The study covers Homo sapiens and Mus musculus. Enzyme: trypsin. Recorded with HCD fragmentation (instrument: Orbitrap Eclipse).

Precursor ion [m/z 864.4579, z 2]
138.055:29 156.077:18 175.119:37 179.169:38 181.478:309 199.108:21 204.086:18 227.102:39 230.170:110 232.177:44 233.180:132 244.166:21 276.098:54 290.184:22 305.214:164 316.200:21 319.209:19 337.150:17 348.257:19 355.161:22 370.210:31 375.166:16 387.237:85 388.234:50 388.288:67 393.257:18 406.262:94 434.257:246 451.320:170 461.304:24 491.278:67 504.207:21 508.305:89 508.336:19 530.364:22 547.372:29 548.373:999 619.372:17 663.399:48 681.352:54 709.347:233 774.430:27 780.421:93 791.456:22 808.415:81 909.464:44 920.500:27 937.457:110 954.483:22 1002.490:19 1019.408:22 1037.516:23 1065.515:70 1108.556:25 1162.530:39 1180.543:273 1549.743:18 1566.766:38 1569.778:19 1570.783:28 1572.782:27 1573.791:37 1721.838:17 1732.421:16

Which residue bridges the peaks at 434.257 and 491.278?
Subtraction gives 57.021, which matches the residue mass of glycine (G) (57.021).

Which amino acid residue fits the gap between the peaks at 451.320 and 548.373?
Here the gap is 97.053, a match for proline (P) with its residue mass of 97.053.

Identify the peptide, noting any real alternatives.
(+304.21)-EGW(+31.99)VEQDPK(+304.21)
Confidence: 90%

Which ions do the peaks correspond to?
* 276.098 = int GW(+31.99)
* 305.214 = whole tag
* 375.166 = int GW(+31.99)V
* 406.262 = a1
* 434.257 = b1
* 451.320 = y1
* 491.278 = b2
* 504.207 = int GW(+31.99)VE
* 530.364 = y2-H2O
* 548.373 = y2
* 663.399 = y3
* 681.352 = a3
* 709.347 = b3
* 774.430 = y4-NH3
* 780.421 = a4
* 791.456 = y4
* 808.415 = b4
* 909.464 = a5
* 920.500 = y5
* 937.457 = b5
* 1037.516 = a6
* 1065.515 = b6
* 1162.530 = b7-H2O
* 1180.543 = b7

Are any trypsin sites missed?
None were missed.

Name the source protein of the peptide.
Glycerol kinase 2 (GK2, Q14410, Homo sapiens), residues 50 to 58; number of other genes with the same peptide: 5.

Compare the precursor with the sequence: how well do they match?
The calculated value is m/z 864.4584, and the resulting error is -0.6 ppm.

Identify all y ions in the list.
y1, y2, y3, y4 and y5.